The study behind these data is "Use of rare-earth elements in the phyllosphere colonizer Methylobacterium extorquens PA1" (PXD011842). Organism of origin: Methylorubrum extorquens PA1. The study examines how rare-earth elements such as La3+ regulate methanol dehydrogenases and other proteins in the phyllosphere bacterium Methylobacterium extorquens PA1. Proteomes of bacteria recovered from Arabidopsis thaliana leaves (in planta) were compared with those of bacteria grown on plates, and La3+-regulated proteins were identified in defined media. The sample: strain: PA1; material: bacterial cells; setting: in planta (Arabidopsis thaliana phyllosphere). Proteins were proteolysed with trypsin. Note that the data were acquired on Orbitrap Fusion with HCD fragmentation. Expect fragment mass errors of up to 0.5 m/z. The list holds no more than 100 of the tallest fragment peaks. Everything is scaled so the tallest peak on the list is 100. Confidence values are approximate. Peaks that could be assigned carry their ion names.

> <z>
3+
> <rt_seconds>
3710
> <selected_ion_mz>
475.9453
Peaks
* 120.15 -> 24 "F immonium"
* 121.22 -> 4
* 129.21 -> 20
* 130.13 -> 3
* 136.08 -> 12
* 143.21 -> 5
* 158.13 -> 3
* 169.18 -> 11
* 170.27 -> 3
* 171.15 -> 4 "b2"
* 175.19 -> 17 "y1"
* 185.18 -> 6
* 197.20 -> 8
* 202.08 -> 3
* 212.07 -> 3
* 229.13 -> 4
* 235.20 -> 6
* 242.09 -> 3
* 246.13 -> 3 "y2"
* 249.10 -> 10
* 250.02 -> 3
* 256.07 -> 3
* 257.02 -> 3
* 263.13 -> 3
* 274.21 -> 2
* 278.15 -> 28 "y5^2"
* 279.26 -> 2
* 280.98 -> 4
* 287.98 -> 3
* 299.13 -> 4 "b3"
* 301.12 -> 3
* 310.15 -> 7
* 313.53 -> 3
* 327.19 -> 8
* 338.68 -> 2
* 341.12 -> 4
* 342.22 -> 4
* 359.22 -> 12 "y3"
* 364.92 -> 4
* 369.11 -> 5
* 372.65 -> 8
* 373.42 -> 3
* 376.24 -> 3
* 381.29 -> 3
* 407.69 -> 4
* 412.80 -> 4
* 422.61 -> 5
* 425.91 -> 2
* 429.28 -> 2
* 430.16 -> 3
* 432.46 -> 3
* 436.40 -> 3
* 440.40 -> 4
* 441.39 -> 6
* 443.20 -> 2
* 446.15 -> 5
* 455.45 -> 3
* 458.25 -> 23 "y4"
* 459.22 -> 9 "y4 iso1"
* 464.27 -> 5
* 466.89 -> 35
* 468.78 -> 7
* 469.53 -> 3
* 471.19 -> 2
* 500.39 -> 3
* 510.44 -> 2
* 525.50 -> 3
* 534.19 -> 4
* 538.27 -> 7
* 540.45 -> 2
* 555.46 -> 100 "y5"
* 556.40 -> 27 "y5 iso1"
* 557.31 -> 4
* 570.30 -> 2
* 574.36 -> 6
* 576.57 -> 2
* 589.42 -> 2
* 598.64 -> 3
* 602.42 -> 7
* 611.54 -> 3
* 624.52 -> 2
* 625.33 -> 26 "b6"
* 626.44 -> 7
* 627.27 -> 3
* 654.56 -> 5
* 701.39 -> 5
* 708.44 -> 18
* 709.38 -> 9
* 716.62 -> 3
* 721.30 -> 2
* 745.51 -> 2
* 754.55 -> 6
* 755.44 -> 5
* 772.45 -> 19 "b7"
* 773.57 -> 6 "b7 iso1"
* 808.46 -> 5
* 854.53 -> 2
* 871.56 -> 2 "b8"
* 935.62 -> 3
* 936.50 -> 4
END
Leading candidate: GLKPNDFVPVLAR - secure, 99%
Modifications: none
Matched intensity: 42%
Backbone bonds with an ion: 9 of 12
Neutral mass: 1424.814 Da